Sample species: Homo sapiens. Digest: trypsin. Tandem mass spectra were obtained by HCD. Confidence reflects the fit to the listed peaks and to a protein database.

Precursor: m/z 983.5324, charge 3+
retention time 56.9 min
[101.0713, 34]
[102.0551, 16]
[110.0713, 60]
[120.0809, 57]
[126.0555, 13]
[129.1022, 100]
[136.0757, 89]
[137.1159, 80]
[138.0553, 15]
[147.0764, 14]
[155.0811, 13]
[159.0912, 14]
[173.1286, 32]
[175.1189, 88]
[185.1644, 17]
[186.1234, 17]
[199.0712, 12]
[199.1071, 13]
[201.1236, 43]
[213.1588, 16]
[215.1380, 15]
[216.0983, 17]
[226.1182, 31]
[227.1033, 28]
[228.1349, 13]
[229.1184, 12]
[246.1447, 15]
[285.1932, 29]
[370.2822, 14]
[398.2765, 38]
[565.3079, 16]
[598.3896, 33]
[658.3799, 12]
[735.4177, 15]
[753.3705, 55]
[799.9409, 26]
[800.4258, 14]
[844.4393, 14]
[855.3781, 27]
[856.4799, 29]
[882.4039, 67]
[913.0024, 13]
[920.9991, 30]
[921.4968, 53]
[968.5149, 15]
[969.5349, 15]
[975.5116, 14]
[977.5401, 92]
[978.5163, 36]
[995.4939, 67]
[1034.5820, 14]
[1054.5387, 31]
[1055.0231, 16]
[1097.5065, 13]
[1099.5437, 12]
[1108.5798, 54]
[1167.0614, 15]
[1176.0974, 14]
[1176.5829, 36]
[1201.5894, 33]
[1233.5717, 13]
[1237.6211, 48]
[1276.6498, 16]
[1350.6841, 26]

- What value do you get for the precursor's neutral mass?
  2947.575 Da, obtained as 3 × (m/z − 1.00728).

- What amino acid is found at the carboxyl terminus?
  R, arginine.

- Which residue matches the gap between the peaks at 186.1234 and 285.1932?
  Gap 99.0698: valine (V), residue mass 99.0684.

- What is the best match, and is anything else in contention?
  KGVITVKDGKTLNDELEIIEGMKFDR [firm]

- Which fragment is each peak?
  102.0551 -> immonium E | 120.0809 -> immonium F | 173.1286 -> internal-TV-28 | 175.1189 -> y1 | 185.1644 -> internal-VI-28 | 186.1234 -> b2 | 201.1236 -> internal-TV | 213.1588 -> internal-VI | 215.1380 -> internal-IT | 228.1349 -> internal-LN | 285.1932 -> b3 | 370.2822 -> a4 | 398.2765 -> b4 | 565.3079 -> y4 | 598.3896 -> b6 | 735.4177 -> b14^2 | 753.3705 -> y6 | 799.9409 -> b15^2 | 856.4799 -> b16^2 | 882.4039 -> y7 | 920.9991 -> b17^2 | 921.4968 -> b17^2+i | 977.5401 -> b18^2 | 995.4939 -> y8 | 1054.5387 -> y18^2 | 1108.5798 -> y9 | 1176.0974 -> y20^2 | 1237.6211 -> y10